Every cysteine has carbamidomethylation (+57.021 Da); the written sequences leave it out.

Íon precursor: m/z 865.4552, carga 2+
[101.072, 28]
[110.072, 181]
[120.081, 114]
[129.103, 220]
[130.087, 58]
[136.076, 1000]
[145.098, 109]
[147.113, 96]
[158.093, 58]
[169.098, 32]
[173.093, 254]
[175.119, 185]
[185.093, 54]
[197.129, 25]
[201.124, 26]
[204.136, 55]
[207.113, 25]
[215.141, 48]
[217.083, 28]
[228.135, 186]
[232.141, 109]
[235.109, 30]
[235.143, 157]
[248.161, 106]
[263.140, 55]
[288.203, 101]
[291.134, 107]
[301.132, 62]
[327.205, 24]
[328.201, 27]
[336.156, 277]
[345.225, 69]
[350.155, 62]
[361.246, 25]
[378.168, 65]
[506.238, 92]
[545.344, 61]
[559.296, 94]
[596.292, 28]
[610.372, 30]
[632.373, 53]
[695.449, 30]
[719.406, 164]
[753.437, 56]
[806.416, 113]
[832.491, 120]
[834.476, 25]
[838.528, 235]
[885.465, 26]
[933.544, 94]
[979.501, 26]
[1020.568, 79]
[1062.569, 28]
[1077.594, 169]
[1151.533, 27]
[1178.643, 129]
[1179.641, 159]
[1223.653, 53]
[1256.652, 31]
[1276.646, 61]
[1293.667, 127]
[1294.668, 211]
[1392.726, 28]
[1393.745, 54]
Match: AGVVFGHDLTTEAALTK [high, 90%]
Mods: none; Calculated monoisotopic mass: 1728.9046 Da; Precursor mass error: -5.1 ppm; Bond coverage: 7 of 16; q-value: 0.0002; Species: Neurospora crassa; Measured neutral mass: 1728.896 Da
Matched peaks: 101.072 a2, 110.072 immonium H, 120.081 immonium F, 129.103 y1-18, 130.087 y1-17, 147.113 y1, 228.135 b3, 248.161 y2, 327.205 b4, 361.246 y3, 979.501 b10-18, 1062.569 y10, 1256.652 y12

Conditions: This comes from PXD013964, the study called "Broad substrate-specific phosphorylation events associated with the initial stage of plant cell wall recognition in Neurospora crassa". Organism(s): Neurospora crassa. Sample details: strain: FGSC 2489; genotype: wild type; medium: Vogel's salts, pre-grown on 2% sucrose; treatment: D-galacturonic acid + L-rhamnose; dose: 1 mM each; time: 2 minute. Protein cleavage by trypsin. MS/MS acquired on Q Exactive.